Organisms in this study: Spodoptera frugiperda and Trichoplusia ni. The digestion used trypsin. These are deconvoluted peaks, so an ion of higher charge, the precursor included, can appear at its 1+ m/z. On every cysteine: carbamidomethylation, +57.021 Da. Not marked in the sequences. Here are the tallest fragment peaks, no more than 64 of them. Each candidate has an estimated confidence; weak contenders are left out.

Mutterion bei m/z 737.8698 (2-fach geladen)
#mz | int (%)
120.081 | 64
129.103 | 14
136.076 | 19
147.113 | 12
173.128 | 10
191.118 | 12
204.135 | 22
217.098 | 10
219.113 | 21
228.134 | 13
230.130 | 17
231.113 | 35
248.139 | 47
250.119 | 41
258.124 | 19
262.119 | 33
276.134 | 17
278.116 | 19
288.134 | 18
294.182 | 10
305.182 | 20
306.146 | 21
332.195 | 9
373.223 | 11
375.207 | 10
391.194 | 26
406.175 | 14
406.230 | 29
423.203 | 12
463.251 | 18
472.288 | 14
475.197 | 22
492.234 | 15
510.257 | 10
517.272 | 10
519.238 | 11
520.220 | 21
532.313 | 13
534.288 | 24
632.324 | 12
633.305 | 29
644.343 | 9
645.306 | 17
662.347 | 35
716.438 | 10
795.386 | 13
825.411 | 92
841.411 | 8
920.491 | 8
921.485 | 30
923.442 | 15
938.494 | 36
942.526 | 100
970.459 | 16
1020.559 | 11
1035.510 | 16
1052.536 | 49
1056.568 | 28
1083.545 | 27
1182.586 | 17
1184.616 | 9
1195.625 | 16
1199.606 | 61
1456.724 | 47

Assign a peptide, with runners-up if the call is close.
QFFNLYQQTTGK (near certain)

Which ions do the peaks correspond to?
825.411 -> y7 | 120.081 -> imm(F) | 1199.606 -> y10 | 1052.536 -> y9 | 248.139 -> a2 | 938.494 -> y8 | 662.347 -> y6 | 262.119 -> int FN | 633.305 -> b5-17 | 406.230 -> y4 | 534.288 -> y5 | 204.135 -> y2 | 520.220 -> b4-17 | 305.182 -> y3 | 258.124 -> b2-18 | 136.076 -> imm(Y) | 276.134 -> b2 | 1182.586 -> y10-17 | 1035.510 -> y9-17 | 923.442 -> b7-18 | 406.175 -> b3-17 | 129.103 -> y1-18 | 228.134 -> int NL | 795.386 -> b6-18 | 147.113 -> y1 | 632.324 -> b5-18 | 423.203 -> b3 | 519.238 -> b4-18 | 644.343 -> y6-18 | 920.491 -> y8-18

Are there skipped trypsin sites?
None were missed.

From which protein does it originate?
small monomeric GTPase (LOC118268202, A0A2H1WAN2, Spodoptera frugiperda), residues 144 to 155.